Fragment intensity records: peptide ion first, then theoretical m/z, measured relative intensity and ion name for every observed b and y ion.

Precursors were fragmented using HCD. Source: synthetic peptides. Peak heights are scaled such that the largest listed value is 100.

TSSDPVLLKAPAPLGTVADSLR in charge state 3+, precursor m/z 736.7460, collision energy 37
175.119 22 y1+
189.087 43 b2+
276.119 2 b3+
288.203 3 y2+
375.235 56 y3+
391.146 19 b4+
471.269 2 b9++
488.199 5 b5+
490.262 13 y4+
506.787 2 b10++
514.790 16 y10++
561.299 46 y5+
587.267 6 b6+
598.835 4 y12++
634.354 2 y13++
660.367 25 y6+
698.401 4 y14++
700.351 10 b7+
754.943 2 y15++
761.415 21 y7+
813.435 7 b8+
818.437 100 y8+
824.469 4 b17++
931.521 28 y9+
941.530 2 b9+
1010.576 6 y20++
1012.567 10 b10+
1028.573 40 y10+
1099.611 8 y11+
1109.620 2 b11+
1180.657 8 b12+
1196.663 68 y12+
1267.700 30 y13+
1395.795 9 y14+
1508.880 3 y15+

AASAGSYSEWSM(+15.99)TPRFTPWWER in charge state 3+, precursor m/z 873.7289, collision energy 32
143.081 32 b2+
175.119 49 y1+
230.114 42 b3+
637.825 36 y9++
773.373 45 y5+
805.383 32 y12++
898.422 43 y13++
962.944 36 y14++
1006.460 100 y15++
1021.489 14 y7+
1087.991 58 y16++
1131.507 22 y17++
1160.018 68 y18++
1195.537 13 y19++

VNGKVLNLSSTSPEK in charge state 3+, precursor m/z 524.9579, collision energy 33
147.113 21 y1+
187.108 2 y3++
214.119 18 b2+
271.140 3 b3+
276.155 6 y2+
324.664 1 y6++
363.219 5 b7++
373.208 84 y3+
399.235 20 b4+
419.761 3 b8++
460.240 30 y4+
463.277 2 b9++
498.303 8 b5+
561.288 28 y5+
611.388 9 b6+
648.320 76 y6+
651.867 7 y12++
680.378 21 y13++
725.430 35 b7+
735.352 100 y7+
737.399 28 y14++
838.515 5 b8+
848.436 21 y8+
962.479 17 y9+
1075.563 21 y10+
1174.631 14 y11+

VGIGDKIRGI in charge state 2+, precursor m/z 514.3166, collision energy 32
132.102 8 y1+
157.097 9 b2+
270.181 3 b3+
293.705 4 y5++
327.203 1 b4+
342.208 2 b7++
345.224 7 y3+
351.219 2 y6++
379.730 36 y7++
420.259 5 b8++
436.272 44 y8++
442.230 4 b5+
448.769 2 b9++
458.309 13 y4+
464.782 93 y9++
570.325 4 b6+
586.404 28 y5+
683.409 2 b7+
701.430 16 y6+
758.452 100 y7+
871.536 12 y8+
928.557 28 y9+

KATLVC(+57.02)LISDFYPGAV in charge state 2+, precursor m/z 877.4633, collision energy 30
118.086 2 y1+
189.123 5 y2+
246.145 4 y3+
343.198 100 y4+
414.271 2 b4+
450.273 1 b8++
506.261 6 y5+
513.340 6 b5+
551.302 2 b10++
673.370 3 b6+
786.454 6 b7+
899.538 7 b8+
986.570 2 b9+
1101.597 7 b10+
1248.666 11 b11+
1411.729 19 b12+

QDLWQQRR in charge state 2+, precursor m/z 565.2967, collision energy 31
175.119 12 y1+
244.093 8 b2+
357.177 6 b3+
387.212 3 y5++
443.754 100 y6++
459.279 1 y3+
478.241 1 b7++
501.267 3 y7++
543.256 1 b4+
587.337 2 y4+
773.417 2 y5+
955.474 5 b7+

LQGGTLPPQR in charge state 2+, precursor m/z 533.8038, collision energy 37
175.119 10 y1+
242.150 17 b2+
299.171 3 b3+
400.230 9 y3+
497.283 70 y4+
610.367 11 y5+
711.415 5 y6+
768.436 11 y7+
825.458 100 y8+
953.516 3 y9+

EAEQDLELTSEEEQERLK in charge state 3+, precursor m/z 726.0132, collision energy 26
147.113 2 y1+
201.087 10 b2+
260.197 1 y2+
330.130 4 b3+
416.298 3 y3+
466.246 2 y7++
530.767 1 y8++
545.341 1 y4+
574.283 12 y9++
624.807 30 y10++
673.399 2 y5+
681.349 54 y11++
745.870 75 y12++
802.412 53 y13++
859.926 100 y14++
923.955 44 y15++
931.484 3 y7+
988.476 29 y16++
1023.995 4 y17++
1060.527 2 y8+
1147.559 4 y9+
1248.607 4 y10+
1361.691 2 y11+

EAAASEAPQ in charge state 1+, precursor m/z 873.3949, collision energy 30
147.076 8 y1+
201.087 9 b2+
244.129 100 y2+
272.124 14 b3+
315.166 28 y3+
343.161 17 b4+
430.193 9 b5+
559.236 18 b6+
602.278 7 y6+
630.273 14 b7+

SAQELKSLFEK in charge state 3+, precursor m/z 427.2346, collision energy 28
147.113 86 y1+
159.076 78 b2+
276.155 22 y2+
287.135 11 b3+
376.221 11 y6++
416.178 8 b4+
423.224 44 y3+
432.763 22 y7++
497.284 25 y8++
536.308 19 y4+
561.314 89 y9++
596.832 100 y10++
623.340 100 y5+
751.435 42 y6+
864.519 44 y7+
993.562 31 y8+

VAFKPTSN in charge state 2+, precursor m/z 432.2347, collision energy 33
133.061 19 y1+
171.113 26 b2+
220.093 18 y2+
321.140 6 y3+
418.193 100 y4+
546.288 18 y5+
693.357 19 y6+
764.394 14 y7+

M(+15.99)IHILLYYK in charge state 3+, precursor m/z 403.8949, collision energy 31
147.113 57 y1+
237.123 5 y3++
293.665 2 y4++
310.176 100 y2+
398.186 37 b3+
473.239 78 y3+
475.279 5 y7++
511.270 22 b4+
586.324 60 y4+
624.354 12 b5+
699.408 16 y5+
737.438 5 b6+
812.492 5 y6+

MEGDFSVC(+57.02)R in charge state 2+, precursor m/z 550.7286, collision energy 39
175.119 33 y1+
261.090 23 b2+
335.150 21 y2+
433.139 2 b4+
434.218 20 y3+
521.250 45 y4+
668.318 100 y5+
783.345 13 y6+
840.367 85 y7+
969.409 39 y8+